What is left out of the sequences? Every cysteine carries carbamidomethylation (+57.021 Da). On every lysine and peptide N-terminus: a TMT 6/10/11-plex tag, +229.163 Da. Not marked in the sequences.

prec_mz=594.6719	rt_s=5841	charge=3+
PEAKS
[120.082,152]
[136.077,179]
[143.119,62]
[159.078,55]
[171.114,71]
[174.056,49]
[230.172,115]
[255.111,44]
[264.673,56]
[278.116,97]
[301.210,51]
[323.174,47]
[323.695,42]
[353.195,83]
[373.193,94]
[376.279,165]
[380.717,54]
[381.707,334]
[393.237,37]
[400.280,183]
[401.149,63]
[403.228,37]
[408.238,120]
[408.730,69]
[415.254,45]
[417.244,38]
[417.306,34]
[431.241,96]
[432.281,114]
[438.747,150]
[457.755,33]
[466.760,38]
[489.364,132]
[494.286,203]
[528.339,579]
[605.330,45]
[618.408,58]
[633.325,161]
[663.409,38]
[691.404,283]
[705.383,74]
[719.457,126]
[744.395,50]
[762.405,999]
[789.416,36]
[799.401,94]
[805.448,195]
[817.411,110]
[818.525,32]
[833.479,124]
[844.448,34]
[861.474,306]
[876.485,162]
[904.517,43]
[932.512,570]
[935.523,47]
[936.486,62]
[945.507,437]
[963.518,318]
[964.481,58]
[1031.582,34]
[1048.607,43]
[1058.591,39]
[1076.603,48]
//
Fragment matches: 376.28 [y1] | 489.36 [y2] | 618.41 [y3] | 719.46 [y4] | 818.53 [y5] | 415.25 [b2] | 633.33 [b3] | 817.41 [b5] | 964.48 [b6] | 799.40 [b5-H2O] | 605.33 [a3] | 789.42 [a5] | 936.49 [a6] | 120.08 [imm(F)] | 230.17 [cleaved tag]
Suggested sequence: GQW(diox)PSFVTEIK (0.40)
Precursor neutral mass: 1780.994 Da

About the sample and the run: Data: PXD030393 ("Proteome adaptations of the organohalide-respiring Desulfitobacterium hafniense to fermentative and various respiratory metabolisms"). Species sampled: Desulfitobacterium hafniense DCB-2. Conditions of this sample: strain: DCB-2; material: cells; extract: OFF-Gel peptide fraction; fraction: 06. Proteins were cut into peptides with trypsin. These are HCD spectra acquired on Orbitrap Fusion Lumos.